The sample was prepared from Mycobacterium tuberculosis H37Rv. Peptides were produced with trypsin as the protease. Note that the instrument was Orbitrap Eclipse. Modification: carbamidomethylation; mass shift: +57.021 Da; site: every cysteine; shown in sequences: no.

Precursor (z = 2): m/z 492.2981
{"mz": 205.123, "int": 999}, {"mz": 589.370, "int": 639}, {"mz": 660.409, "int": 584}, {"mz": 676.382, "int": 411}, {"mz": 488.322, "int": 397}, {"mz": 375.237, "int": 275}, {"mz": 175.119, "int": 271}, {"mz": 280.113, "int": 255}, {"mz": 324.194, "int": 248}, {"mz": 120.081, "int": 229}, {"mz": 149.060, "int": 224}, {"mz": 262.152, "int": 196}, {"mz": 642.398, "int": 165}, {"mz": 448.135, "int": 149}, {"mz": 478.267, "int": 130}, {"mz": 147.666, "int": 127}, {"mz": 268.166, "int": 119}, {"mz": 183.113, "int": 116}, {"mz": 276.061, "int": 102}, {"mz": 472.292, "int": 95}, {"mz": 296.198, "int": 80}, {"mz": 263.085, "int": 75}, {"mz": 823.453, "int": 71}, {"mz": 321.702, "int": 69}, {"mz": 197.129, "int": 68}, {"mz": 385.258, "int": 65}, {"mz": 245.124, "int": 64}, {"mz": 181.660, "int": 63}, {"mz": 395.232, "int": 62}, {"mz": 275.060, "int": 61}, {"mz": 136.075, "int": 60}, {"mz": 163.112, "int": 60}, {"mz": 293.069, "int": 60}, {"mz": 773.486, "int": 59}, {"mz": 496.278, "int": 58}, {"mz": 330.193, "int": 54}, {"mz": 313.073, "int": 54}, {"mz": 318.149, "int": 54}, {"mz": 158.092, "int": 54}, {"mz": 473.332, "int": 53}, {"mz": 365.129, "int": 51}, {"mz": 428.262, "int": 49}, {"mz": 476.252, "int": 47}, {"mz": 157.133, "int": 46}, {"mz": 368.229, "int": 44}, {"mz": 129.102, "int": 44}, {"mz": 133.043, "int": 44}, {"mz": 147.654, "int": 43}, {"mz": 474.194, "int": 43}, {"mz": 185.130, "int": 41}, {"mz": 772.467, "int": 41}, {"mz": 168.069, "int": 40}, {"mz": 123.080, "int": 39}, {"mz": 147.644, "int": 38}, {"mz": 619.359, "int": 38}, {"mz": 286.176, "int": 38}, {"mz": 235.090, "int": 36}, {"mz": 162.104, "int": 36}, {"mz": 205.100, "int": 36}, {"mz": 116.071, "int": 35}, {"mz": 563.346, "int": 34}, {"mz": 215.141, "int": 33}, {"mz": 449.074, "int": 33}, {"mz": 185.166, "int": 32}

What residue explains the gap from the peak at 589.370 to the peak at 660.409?
Difference 71.039, in line with alanine (A) (residue mass 71.037).

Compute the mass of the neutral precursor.
982.582 Da, from (m/z − 1.00728) × 2.

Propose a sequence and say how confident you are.
[-17.0265]-QVIATLLSR, 0.99

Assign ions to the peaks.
{"int IA-CO": 157.133, "y1-NH3": 158.092, "y1": 175.119, "a2": 183.113, "int IA": 185.130, "int TL-H2O": 197.129, "int TL": 215.141, "y2-NH3": 245.124, "y2": 262.152, "int IAT-H2O": 268.166, "int IAT": 286.176, "a3": 296.198, "y6-H2O 2+": 321.702, "b3": 324.194, "y3": 375.237, "b4": 395.232, "b5-H2O": 478.267, "y4": 488.322, "b5": 496.278, "y5": 589.370, "y6-H2O": 642.398, "y6": 660.409, "y7": 773.486}
Probably co-isolated: CFGFSPLR, 2+, precursor 492.24. Ions: b3 365.129, y3 385.258, y4 472.292, y5 619.359, y6 676.382, y7 823.453